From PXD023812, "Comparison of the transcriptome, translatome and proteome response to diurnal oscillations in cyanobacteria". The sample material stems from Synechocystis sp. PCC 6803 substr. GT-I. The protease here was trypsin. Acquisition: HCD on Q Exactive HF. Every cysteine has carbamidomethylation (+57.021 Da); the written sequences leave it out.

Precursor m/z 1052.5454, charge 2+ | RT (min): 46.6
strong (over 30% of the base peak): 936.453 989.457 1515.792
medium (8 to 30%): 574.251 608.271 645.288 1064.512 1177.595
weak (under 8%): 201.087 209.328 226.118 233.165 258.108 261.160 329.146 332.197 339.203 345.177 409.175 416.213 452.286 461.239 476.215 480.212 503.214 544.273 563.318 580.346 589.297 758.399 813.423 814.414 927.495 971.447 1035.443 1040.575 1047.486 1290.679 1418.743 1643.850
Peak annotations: y9 = 1064.512; y10 = 1177.595; y10(2+) = 589.297; y11 = 1290.679; y12 = 1418.743; b7 = 814.414; b8 = 927.495; b9 = 1040.575; y8-H2O = 989.457; y9-NH3 = 1047.486; int(FI-CO) = 233.165; int(QE) = 258.108; int(FI) = 261.160
Top candidate: [+27.9949]-LGREMAKLLGQEDNNFIK (35%)
Measured neutral mass: 2103.076 Da